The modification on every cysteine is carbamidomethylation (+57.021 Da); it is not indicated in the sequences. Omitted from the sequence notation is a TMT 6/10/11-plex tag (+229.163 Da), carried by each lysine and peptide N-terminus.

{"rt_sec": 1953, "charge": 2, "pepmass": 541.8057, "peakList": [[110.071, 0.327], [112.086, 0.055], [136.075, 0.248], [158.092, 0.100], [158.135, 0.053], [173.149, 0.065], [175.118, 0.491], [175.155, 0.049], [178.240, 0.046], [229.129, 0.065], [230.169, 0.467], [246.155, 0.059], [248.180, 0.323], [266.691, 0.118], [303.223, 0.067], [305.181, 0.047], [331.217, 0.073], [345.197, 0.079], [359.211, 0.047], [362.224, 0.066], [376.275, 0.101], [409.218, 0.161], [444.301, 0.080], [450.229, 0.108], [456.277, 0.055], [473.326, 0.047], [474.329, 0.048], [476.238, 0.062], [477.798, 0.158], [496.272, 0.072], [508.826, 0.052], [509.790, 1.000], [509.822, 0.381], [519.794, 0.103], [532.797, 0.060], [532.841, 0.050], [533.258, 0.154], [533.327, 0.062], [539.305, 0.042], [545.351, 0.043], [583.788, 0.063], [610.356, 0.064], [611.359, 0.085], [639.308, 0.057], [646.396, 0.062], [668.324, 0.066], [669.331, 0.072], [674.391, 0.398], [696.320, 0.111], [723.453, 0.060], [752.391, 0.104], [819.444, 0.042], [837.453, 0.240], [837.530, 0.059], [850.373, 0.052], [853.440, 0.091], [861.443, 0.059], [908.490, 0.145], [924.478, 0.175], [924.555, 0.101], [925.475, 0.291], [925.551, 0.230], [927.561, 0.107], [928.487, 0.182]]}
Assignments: 175.118 y1, 246.155 y2, 409.218 y3, 639.308 y5, 752.391 y6, 331.217 b1, 444.301 b2, 545.351 b3, 674.391 b4, 837.453 b5, 908.490 b6, 158.092 y1-NH3, 229.129 y2-NH3, 819.444 b5-H2O, 303.223 a1, 646.396 a4, 532.797 precursor-H2O²⁺, 112.086 immonium R-NH3, 136.075 immonium Y, 230.169 cleaved tag
Suggested sequence: TITEYAR
P(correct): 0.99
Elemental formula: C45[13C]4H80N11[15N]O15
Precursor error: -0.2 ppm
Matched intensity: 35%
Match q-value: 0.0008
Protein's organism: Felis catus
Order not fixed by the main ion series: none

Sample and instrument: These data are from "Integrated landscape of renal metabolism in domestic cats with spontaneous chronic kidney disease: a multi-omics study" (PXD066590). Sample species: Felis catus. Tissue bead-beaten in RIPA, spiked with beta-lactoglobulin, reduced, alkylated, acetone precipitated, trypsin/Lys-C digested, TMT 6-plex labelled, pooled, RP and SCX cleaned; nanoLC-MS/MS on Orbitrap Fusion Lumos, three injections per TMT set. Sample conditions: material: kidney cortex. Protease for the digest: trypsin. Acquisition was done on Orbitrap Fusion Lumos.